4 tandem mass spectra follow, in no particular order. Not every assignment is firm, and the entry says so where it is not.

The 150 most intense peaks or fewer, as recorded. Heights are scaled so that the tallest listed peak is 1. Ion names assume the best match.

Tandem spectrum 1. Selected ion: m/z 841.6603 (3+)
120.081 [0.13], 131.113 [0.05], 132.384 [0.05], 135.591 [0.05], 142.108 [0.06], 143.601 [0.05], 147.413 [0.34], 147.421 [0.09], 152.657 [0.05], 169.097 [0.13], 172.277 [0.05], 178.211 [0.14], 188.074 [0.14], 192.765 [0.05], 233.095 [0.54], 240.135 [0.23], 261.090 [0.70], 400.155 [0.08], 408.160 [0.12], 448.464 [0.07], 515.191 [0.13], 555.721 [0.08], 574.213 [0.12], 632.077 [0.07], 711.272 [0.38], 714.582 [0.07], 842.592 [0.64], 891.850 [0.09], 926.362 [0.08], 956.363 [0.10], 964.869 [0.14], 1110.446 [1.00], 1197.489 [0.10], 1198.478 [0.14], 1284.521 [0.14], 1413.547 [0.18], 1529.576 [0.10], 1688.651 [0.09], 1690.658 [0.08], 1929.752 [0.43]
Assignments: 400.155 [y3]; 574.213 [y5]; 711.272 [y6]; 926.362 [y8]; 1110.446 [y10]; 555.721 [y10 2+]; 1197.489 [y11]; 1284.521 [y12]; 261.090 [b2]; 408.160 [b3]; 1413.547 [b13]; 233.095 [a2]; 169.097 [PA internal]; 240.135 [PAA internal]; 515.191 [PAAC[Carbamidomethyl]D internal]; 120.081 [immonium F]
Best hit: MEFSTPAAC[Carbamidomethyl]DESSPSSQHSSHDE (very likely)
PTMs: carbamidomethylation on C9
Organism: Trichoplusia ni
Precursor neutral mass: 2521.959 Da
Order not shown by the fragments: M1-E2, S4-E11, P14-S15, S16-Q17, H21-E23

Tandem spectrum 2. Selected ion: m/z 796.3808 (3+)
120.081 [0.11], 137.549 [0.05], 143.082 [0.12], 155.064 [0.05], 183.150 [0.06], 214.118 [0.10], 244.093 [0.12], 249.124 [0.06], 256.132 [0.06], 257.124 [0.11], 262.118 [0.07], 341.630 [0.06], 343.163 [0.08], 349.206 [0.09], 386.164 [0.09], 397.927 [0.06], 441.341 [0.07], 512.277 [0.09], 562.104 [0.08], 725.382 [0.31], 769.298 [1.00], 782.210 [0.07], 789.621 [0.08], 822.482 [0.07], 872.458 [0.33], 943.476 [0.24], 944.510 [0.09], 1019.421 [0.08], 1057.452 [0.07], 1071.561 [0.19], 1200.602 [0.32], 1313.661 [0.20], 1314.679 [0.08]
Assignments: 349.206 [y3]; 512.277 [y4]; 725.382 [y6]; 872.458 [y7]; 943.476 [y8]; 1071.561 [y9]; 1200.602 [y10]; 1313.661 [y11]; 143.082 [b1]; 257.124 [b2]; 386.164 [b3]; 1057.452 [b9-NH3]; 214.118 [NV internal]; 244.093 [NE internal]; 262.118 [FN internal]; 120.081 [immonium F]
Best hit: [Carbamyl]-VNEFNNNQALEQAFNVYTTK (likely)
Precursor neutral mass: 2386.121 Da

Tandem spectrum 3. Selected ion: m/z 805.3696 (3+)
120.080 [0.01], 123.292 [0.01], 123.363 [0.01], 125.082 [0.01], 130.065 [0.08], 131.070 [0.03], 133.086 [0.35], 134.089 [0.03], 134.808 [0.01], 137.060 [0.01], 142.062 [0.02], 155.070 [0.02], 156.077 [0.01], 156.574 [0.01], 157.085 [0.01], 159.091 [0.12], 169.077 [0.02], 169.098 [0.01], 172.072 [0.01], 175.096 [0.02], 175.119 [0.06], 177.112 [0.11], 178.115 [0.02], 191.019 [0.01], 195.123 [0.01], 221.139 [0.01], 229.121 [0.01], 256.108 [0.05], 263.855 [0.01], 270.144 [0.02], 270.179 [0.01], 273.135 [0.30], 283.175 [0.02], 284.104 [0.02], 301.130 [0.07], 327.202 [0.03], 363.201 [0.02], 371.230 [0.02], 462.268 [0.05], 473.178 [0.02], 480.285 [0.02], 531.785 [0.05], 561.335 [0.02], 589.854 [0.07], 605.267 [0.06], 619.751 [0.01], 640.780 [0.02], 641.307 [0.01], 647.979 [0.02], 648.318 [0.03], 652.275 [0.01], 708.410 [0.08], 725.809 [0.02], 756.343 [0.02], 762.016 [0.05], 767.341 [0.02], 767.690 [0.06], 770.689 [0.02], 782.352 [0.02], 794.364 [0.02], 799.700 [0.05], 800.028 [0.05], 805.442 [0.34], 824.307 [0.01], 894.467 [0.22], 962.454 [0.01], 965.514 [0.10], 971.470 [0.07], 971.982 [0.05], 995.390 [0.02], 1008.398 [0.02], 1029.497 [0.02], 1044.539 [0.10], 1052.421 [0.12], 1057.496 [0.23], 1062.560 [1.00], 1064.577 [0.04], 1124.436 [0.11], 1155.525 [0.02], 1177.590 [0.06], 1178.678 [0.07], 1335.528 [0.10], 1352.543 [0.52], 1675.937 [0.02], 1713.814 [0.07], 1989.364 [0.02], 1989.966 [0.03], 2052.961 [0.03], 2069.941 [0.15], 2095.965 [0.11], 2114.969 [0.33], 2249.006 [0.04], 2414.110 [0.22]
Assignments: 175.119 [y1]; 363.201 [y3]; 462.268 [y4]; 561.335 [y5]; 708.410 [y6]; 894.467 [y8]; 965.514 [y9]; 1062.560 [y10]; 531.785 [y10 2+]; 1177.590 [y11]; 971.470 [y18 2+]; 1057.496 [y20 2+]; 301.130 [b2]; 473.178 [b4]; 1124.436 [b10]; 1352.543 [b12]; 1044.539 [y10-H2O]; 962.454 [y18-H2O 2+]; 2095.965 [y20-H2O]; 284.104 [b2-NH3]; 1335.528 [b12-NH3]; 273.135 [a2]; 799.700 [prec-NH3 3+]; 2414.110 [prec]; 169.098 [PA internal]; 172.072 [GN internal]; 229.121 [LD internal]; 120.080 [immonium F]; 159.091 [immonium W]; 800.028 [prec-NH3 3+ 13C]
Best hit: NWGDVETLGNLDPAGEFVVSTR and a calcium ion in place of two protons (+37.947 Da), position not fixed by the fragments (very likely)
Precursor neutral mass: 2413.087 Da

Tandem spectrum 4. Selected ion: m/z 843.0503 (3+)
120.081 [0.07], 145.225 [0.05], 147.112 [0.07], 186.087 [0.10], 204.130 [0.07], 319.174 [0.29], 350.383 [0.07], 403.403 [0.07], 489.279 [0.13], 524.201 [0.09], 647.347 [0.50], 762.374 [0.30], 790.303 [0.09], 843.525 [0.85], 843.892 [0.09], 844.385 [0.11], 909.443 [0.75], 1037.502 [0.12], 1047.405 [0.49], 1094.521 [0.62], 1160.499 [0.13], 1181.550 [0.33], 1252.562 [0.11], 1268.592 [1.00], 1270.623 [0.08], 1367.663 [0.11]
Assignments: 319.174 [y3]; 489.279 [y5]; 647.347 [y7]; 762.374 [y8]; 909.443 [y9]; 1037.502 [y10]; 1094.521 [y11]; 1181.550 [y12]; 1268.592 [y13]; 1367.663 [y14]; 790.303 [b7]; 1047.405 [b10]; 1160.499 [b11]; 186.087 [GQ internal]; 120.081 [immonium F]
Best hit: INDM[Oxidation]N[Deamidated]GQADALVSSGQFDSAGIGSR (likely) / IN[Deamidated]DM[Oxidation]NGQADALVSSGQFDSAGIGSR (long shot)
The peaks do not settle the modification site.
Organism: Trichoplusia ni
Precursor neutral mass: 2526.129 Da

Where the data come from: Organisms in this study: Spodoptera frugiperda and Trichoplusia ni. The digestion used trypsin. Charge deconvolution was applied to those fragments whose charge was readable.